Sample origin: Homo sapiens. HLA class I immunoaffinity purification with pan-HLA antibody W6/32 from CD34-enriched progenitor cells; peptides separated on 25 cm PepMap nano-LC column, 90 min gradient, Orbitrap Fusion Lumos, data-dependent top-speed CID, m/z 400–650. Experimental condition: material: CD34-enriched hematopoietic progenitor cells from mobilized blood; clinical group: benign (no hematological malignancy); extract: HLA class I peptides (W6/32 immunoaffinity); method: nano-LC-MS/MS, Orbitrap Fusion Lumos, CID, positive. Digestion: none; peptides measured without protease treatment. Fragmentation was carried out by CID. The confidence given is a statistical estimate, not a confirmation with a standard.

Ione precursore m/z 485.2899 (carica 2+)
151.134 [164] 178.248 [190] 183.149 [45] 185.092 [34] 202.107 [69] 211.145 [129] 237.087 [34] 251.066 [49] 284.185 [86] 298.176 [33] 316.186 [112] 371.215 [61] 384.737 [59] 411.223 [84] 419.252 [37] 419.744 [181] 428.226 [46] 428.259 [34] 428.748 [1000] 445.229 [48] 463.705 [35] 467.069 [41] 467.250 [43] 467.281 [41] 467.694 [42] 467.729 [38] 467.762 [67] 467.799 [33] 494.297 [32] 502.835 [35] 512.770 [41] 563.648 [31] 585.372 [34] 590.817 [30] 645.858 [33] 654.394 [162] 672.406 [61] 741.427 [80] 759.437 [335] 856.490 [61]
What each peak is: y3 +PSL at 316.19, y5 +RL at 585.37, y6 +S at 672.41, y7 +S at 759.44, y8 +P at 856.49, y8++ at 428.75, b2 +LP at 211.15, b3 +S at 298.18, b6 +SRL at 654.39, b8++ +PS at 419.74, y5-H2O++ at 284.19, y7-H2O at 741.43, y7-H2O++ at 371.22, a2 at 183.15, internal PS at 185.09, internal PSSR at 428.23
Rank 1: LPSSRLPSL (98%)
PTMs: none; Formula: C43H76N12O13; Mass error: -0.2 ppm; Explained intensity: 65%; Bonds covered: 6 of 8; Protein: Rhophilin-1 (RHPN1, Q8TCX5); Protein positions: 591-599; Protein's organism: Homo sapiens